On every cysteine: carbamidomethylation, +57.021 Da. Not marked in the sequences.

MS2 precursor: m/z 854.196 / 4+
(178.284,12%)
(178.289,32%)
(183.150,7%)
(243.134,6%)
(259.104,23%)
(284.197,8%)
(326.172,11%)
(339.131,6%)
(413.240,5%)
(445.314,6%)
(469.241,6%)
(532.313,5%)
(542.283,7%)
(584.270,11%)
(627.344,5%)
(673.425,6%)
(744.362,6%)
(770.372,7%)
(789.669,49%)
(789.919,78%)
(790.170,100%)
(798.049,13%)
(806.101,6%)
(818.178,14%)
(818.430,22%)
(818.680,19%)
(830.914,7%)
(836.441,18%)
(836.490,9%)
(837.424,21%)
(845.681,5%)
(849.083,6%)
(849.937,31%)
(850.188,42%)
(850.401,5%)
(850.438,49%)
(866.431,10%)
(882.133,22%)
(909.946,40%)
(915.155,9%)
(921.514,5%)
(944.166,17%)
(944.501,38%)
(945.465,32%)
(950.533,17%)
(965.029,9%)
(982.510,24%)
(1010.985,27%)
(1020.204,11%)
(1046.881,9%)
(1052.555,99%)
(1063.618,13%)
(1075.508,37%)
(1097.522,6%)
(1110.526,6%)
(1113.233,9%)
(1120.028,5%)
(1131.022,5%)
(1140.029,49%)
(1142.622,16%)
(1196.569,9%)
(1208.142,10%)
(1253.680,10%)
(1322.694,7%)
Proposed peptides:
- SGNPLDSVTQMGAQVSHGQLETILNYIDIGKK: 90%
Calculated monoisotopic mass: 3412.7297 Da
Intensity explained: 66%
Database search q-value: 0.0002
Order not fixed by the main ion series: S1-G2, T9-Q10, G12-V15, H17-I23, I27-D28, I29-K32
Peak labels:
y4 445.314
y6 673.425
y7 836.490
y8 950.533
y9 1063.618
y9++ 532.313
y16++ 921.514
y17++ 965.029
y21++ 1142.622
y22++ 1208.142
y24++ 1322.694
y24+++ 882.133
y25+++ 915.155
y26+++ 944.166
y27+++ 982.510
y28+++ 1020.204
y29+++ 1052.555
y29++++ 789.669
y30++++ 818.178
b3 259.104
b5 469.241
b6 584.270
b8 770.372
b4-NH3 339.131
b22-H2O++ 1110.526
precursor-NH3++++ 849.937
internal PLD 326.172
y29++++ iso1 789.919
y29++++ iso2 790.170
y30++++ iso1 818.430
y30++++ iso2 818.680
precursor-NH3++++ iso1 850.188
precursor-NH3++++ iso2 850.438
y26+++ iso1 944.501

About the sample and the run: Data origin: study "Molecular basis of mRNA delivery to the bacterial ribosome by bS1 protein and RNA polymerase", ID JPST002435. The sample is from Escherichia coli. Experimental condition: fraction: peptide SEC fraction 7. The sample was digested using trypsin. Fragment spectra were generated by HCD and measured on Orbitrap Fusion Lumos.